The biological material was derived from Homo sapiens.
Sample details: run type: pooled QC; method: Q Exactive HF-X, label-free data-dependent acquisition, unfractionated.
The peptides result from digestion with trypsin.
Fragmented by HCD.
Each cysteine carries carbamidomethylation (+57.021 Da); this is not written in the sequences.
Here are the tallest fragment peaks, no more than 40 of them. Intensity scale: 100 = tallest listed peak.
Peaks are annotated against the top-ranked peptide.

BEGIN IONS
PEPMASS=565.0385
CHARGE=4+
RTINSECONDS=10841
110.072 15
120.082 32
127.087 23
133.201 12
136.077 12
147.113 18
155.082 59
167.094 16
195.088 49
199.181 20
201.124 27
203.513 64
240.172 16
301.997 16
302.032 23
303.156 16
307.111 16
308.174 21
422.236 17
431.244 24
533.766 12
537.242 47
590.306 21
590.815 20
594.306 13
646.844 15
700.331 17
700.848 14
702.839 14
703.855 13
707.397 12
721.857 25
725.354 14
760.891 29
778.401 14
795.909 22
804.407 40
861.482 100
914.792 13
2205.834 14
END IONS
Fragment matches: 147.113: y1; 533.766: y10++; 590.306: y11++; 646.844: y12++; 760.891: y14++; 804.407: y15++; 195.088: b2; 308.174: b3; 537.242: b5; 167.094: a2; 110.072: immonium H
Peptide matches:
1. GHLDNISNNLLIGAINIENGK and a calcium ion in place of two protons (+37.947 Da), position not fixed by the fragments: toss-up, 40%
Observed mass: 2256.125 Da